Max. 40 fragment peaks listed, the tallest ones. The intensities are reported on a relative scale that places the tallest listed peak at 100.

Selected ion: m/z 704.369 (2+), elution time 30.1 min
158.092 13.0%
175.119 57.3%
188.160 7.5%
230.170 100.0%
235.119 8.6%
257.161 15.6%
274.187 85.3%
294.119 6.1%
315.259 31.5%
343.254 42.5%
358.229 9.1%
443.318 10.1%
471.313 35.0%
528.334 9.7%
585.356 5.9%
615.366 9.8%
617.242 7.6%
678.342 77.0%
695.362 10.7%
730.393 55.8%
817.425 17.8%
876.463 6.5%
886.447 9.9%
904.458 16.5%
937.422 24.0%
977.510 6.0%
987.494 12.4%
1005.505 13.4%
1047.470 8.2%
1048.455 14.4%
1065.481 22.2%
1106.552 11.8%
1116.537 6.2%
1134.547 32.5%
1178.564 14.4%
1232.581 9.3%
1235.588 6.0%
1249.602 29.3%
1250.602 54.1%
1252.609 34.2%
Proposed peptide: (tmt)-LQGSDSSTEVR [0.99]
Molecular formula: C54[13C]4H99N16[15N]O23 | Share of listed intensity explained: 80% | Bonds covered: 10 of 10 | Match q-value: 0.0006 | From protein: Uncharacterized protein, isoform C (Dmel\CG9784, M9PHS8) | Organism: Drosophila melanogaster | Precursor neutral mass: 1406.723 Da | Stretches of unproven order: none
Ions assigned: 158.092: y_1-17 | 175.119: y_1 | 230.170: tag ion | 257.161: y_2-17 | 274.187: y_2 | 315.259: a_1 | 343.254: b_1 | 443.318: a_2 | 471.313: b_2 | 528.334: b_3 | 615.366: b_4 | 678.342: y_6 | 695.362: parent-18^2+ | 730.393: b_5 | 817.425: b_6 | 876.463: a_7 | 886.447: b_7-18 | 904.458: b_7 | 937.422: y_9 | 977.510: a_8 | 987.494: b_8-18 | 1005.505: b_8 | 1047.470: y_10-18 | 1048.455: y_10-17 | 1065.481: y_10 | 1106.552: a_9 | 1116.537: b_9-18 | 1134.547: b_9

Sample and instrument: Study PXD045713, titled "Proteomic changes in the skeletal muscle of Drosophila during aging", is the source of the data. Derived from Drosophila melanogaster. Sample conditions: run type: fraction series; strain: w1118; material: thorax (skeletal muscle), male; mixed conditions: age 1 week and 8 weeks; fraction: 7. Peptides were produced with trypsin as the protease. Which instrument and fragmentation? Orbitrap Fusion and HCD.